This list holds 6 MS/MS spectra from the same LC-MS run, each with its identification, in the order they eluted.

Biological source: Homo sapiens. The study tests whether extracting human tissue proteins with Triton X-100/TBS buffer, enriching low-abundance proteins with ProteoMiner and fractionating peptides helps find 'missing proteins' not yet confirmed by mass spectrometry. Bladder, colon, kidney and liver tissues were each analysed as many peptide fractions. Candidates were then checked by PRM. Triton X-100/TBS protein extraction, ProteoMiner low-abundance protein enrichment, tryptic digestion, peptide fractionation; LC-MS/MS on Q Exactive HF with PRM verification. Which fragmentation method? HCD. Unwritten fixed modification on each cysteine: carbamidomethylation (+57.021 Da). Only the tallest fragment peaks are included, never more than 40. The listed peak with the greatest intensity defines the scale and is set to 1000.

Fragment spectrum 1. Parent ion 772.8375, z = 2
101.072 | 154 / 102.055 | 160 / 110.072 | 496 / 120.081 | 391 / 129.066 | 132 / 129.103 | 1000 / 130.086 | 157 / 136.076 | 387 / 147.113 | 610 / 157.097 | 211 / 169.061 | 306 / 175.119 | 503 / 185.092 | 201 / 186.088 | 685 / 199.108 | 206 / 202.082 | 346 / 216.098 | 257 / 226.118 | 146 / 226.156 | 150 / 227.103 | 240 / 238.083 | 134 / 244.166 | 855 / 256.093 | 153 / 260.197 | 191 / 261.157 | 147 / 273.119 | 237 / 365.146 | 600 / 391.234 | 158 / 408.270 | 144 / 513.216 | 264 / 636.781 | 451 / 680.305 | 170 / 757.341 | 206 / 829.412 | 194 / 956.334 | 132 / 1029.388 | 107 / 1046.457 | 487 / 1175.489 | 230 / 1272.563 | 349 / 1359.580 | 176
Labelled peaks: {"Q immonium": 101.072, "E immonium": 102.055, "F immonium": 120.081, "y1-H2O": 129.103, "y1-NH3": 130.086, "Y immonium": 136.076, "y1": 147.113, "int. SP-CO": 157.097, "b2-NH3": 169.061, "int. SP": 185.092, "b2": 186.088, "int. PE-CO": 199.108, "int. QS": 216.098, "y2-H2O": 226.156, "int. PE": 227.103, "y2": 244.166, "b3-NH3": 256.093, "b3": 273.119, "y3": 391.234, "y11(2+)": 636.781, "y12(2+)": 680.305, "y7": 829.412, "y9": 1046.457, "y10": 1175.489, "y11": 1272.563, "y12": 1359.580}
Candidates: {"GQSPEGCSSYTFPK": "99%"}
Chemical formula: C66H97N17O24S
Bonds covered: 8 of 13
Protein: Enoyl-CoA delta isomerase 2 (ECI2, O75521)

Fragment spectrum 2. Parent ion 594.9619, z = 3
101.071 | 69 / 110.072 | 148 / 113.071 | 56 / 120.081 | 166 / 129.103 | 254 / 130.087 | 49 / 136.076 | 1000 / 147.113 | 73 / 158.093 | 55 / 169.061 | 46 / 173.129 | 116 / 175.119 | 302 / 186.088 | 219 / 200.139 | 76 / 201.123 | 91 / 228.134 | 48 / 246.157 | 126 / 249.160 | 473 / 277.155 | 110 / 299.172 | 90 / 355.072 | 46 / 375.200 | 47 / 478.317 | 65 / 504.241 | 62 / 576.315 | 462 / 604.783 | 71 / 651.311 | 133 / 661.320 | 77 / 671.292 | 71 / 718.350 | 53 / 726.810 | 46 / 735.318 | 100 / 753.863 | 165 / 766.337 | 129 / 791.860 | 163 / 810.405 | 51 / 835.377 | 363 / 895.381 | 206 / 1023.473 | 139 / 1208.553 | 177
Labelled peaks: {"Q immonium": 101.071, "F immonium": 120.081, "Y immonium": 136.076, "y1-NH3": 158.093, "y1": 175.119, "int. AN": 186.088, "int. NI-CO": 200.139, "int. NI": 228.134, "y2": 246.157, "a2": 249.160, "b2": 277.155, "int. LAN": 299.172, "y3": 375.200, "y4": 504.241, "y10(2+)": 604.783, "y5": 651.311, "y11(2+)": 661.320, "y12(2+)": 718.350, "y13(2+)": 753.863, "y6": 766.337, "y14(2+)": 810.405, "y7": 895.381, "y8": 1023.473, "y10": 1208.553}
Candidates: {"YLANIGQKEDFEEAR": "99%"}
Chemical formula: C78H119N21O27
Bonds covered: 13 of 14
Protein: Argininosuccinate synthase (ASS1, P00966)

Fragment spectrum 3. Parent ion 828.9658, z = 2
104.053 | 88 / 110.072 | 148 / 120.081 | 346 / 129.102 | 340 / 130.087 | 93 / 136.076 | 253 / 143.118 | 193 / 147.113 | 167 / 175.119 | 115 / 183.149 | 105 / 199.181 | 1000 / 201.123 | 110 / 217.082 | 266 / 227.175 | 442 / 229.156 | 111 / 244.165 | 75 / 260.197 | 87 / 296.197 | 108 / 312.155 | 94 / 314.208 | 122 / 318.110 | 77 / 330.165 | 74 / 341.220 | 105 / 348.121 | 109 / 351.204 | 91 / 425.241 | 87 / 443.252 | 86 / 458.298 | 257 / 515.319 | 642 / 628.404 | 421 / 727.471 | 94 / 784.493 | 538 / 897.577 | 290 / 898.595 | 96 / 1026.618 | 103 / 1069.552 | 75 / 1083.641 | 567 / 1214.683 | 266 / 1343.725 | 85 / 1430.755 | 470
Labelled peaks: {"M immonium": 104.053, "y1-H2O": 129.102, "y1-NH3": 130.087, "y1": 147.113, "a2": 199.181, "int. IS": 201.123, "int. SE": 217.082, "b2": 227.175, "y2": 260.197, "b3-H2O": 296.197, "int. ISE-H2O": 312.155, "b3": 314.208, "int. EMG": 318.110, "int. ISE": 330.165, "int. SEM": 348.121, "b4-H2O": 425.241, "b4": 443.252, "y4": 458.298, "y5": 515.319, "y6": 628.404, "y7": 727.471, "y8": 784.493, "y9": 897.577, "y10": 1026.618, "y11": 1083.641, "y12": 1214.683, "y13": 1343.725, "y14": 1430.755}
Candidates: {"IISEMGELGVLGPTIK": "99%"}
Chemical formula: C74H129N17O23S
Bonds covered: 13 of 15
Protein: Glutaryl-CoA dehydrogenase, mitochondrial (GCDH, Q92947)

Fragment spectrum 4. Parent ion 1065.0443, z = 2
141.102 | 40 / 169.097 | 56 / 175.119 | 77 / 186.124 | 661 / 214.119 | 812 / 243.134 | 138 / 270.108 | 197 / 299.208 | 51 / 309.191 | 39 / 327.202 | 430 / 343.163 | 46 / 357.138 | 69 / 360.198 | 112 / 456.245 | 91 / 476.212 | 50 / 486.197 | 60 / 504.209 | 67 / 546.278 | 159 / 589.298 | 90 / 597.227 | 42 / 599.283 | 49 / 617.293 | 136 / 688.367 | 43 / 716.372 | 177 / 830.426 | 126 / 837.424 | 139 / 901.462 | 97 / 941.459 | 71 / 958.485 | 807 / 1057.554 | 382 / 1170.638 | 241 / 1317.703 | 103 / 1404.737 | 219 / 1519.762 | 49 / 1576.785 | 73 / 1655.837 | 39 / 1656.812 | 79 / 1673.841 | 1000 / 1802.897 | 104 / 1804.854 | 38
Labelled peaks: {"y1": 175.119, "a2": 186.124, "b2": 214.119, "int. LE": 243.134, "int. PGD": 270.108, "a3": 299.208, "b3-H2O": 309.191, "b3": 327.202, "int. PGDS": 357.138, "y3": 360.198, "b4": 456.245, "int. PGDSF": 504.209, "y4": 546.278, "int. PGDSFL": 617.293, "y7": 830.426, "y16(2+)": 837.424, "y8": 901.462, "y9-NH3": 941.459, "y9": 958.485, "y10": 1057.554, "y11": 1170.638, "y12": 1317.703, "y13": 1404.737, "y14": 1519.762, "y15": 1576.785, "y16-H2O": 1655.837, "y16-NH3": 1656.812, "y16": 1673.841}
Candidates: {"NVLEPGDSFLVGANGIWGQR": "99%"}
Chemical formula: C95H145N27O29
Bonds covered: 15 of 19
Protein: Alanine--glyoxylate aminotransferase (AGXT, P21549)

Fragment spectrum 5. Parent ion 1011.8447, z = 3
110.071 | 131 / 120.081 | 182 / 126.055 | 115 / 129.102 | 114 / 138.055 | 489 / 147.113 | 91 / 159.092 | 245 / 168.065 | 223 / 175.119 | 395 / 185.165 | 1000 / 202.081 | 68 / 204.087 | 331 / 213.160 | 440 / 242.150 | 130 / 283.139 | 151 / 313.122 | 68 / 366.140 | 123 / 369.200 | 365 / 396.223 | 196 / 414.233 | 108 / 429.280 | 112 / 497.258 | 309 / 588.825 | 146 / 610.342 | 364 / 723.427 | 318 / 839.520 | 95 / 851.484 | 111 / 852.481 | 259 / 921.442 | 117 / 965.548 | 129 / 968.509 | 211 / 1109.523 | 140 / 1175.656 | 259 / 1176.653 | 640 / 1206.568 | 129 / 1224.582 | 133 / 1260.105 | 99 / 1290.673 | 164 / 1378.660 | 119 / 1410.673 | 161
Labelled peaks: {"H immonium": 110.071, "y1": 175.119, "int. LAG": 242.150, "b3-H2O": 283.139, "y3": 369.200, "y4": 497.258, "y5": 610.342, "y6": 723.427, "y7": 851.484, "y10": 1175.656}
Candidates: {"VNSVAGCADDALAGLVACNPNLQLLQGHR": "90%"}
Chemical formula: C126H209N41O42S2
Bonds covered: 7 of 28
Protein: Triokinase/FMN cyclase (TKFC, Q3LXA3)

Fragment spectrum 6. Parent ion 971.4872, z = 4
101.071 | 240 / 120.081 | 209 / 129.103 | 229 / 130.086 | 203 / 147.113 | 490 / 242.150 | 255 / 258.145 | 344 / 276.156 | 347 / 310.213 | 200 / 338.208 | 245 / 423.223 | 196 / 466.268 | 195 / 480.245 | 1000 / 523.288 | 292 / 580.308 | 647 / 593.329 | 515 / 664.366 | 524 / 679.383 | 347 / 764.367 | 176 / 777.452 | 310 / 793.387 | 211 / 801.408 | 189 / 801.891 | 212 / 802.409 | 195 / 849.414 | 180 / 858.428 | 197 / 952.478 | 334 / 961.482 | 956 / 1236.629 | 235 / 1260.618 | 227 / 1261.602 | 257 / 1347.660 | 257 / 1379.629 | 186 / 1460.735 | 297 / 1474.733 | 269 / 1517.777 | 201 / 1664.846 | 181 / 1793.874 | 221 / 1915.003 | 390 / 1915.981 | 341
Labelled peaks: {"Q immonium": 101.071, "F immonium": 120.081, "y1-H2O": 129.103, "y1-NH3": 130.086, "y1": 147.113, "int. ALG": 242.150, "y2-H2O": 258.145, "y2": 276.156, "y3": 423.223, "y4": 480.245, "y5": 593.329, "y6": 664.366, "y7": 777.452, "y11": 1236.629, "y18-NH3": 1915.003}
Candidates: {"INVNNNCATGSTALFM(+15.99)ARQLIQGGVAECVLALGFEK": "90%"}
Chemical formula: C166H272N48O53S3
Bonds covered: 8 of 35
Protein: Sterol carrier protein 2 (SCP2, P22307)